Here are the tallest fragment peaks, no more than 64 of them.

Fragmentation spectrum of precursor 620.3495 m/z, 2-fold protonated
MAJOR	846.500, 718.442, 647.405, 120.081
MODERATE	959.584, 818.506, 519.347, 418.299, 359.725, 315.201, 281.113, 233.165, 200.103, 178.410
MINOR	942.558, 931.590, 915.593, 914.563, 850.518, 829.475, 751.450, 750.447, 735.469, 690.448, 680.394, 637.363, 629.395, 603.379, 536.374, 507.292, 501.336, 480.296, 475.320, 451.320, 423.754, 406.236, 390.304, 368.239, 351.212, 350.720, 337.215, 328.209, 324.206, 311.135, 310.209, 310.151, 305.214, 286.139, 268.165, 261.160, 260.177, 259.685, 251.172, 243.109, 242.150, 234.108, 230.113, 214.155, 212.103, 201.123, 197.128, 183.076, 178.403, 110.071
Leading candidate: [+304.2071]-LTQAQIFD [very high, 99%]
Formula: C50[13C]7H91N11[15N]2O17
Intensity explained: 71%
Backbone bonds with an ion: 6 of 7
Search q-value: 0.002
Source protein: Purine nucleoside phosphorylase (PNP, P00491)
Protein positions: 42-49
Specificity: one end was not made by the enzyme
Stretches of unproven order: F7-D8
Labelled peaks:
* 846.500 = b5
* 647.405 = b3
* 718.442 = b4
* 120.081 = immonium F
* 281.113 = y2
* 418.299 = b1
* 519.347 = b2
* 818.506 = a5
* 200.103 = internal QA
* 959.584 = b6
* 233.165 = internal IF-CO
* 501.336 = b2-H2O
* 212.103 = internal TQ-H2O
* 629.395 = b3-H2O
* 261.160 = internal IF
* 690.448 = a4
* 390.304 = a1
* 214.155 = internal QI-CO
* 230.113 = internal TQ
* 305.214 = intact tag
* 931.590 = a6
* 829.475 = b5-NH3
* 942.558 = b6-NH3
* 242.150 = internal QI

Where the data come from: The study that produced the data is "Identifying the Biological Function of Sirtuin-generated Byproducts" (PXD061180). Species sampled: Homo sapiens. Sample details: strain: HCT116; material: cell lysate; extract: soluble fraction after 48-58 °C heat gradient; multiplexed treatments: water control, O-acetyl-ADP-ribose, ADP-ribose, nicotinamide, NAD, AMP (1 mM each). Enzyme used for proteolysis: trypsin. Instrument: Orbitrap Fusion Lumos (fragmentation by HCD).